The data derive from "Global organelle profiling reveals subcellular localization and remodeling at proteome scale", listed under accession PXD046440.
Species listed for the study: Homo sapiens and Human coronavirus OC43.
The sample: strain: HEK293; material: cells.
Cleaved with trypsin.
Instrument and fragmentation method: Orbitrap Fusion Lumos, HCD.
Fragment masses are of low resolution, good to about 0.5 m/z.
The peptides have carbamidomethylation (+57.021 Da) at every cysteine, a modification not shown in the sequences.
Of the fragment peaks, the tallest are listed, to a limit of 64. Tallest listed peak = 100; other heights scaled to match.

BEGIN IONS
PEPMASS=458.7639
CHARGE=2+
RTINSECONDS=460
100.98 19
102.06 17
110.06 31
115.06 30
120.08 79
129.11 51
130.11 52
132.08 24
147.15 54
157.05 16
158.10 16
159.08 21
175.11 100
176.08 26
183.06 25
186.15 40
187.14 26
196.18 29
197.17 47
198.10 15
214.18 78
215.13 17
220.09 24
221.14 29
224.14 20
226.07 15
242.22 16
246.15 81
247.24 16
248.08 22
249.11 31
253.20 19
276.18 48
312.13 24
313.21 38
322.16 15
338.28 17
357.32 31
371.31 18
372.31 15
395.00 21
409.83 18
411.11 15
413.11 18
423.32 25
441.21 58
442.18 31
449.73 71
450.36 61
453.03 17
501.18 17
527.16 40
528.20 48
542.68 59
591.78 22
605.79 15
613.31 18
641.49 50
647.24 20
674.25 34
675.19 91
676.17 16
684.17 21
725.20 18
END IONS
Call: RIGNSLEK
Conf.: 80%
Alternatives: LEKAAQTR (15%)
Different peptides fit this precursor.
Precursor neutral mass: 915.513 Da
Annotated peaks for the first candidate: 129.11 a(1) or y(1)-H2O, 147.15 y(1), 242.22 a(2), 253.20 b(2)-NH3, 276.18 y(2), 423.32 b(4)-H2O, 441.21 b(4), 449.73 p-H2O 2+, 528.20 b(5), 641.49 b(6), 647.24 y(6)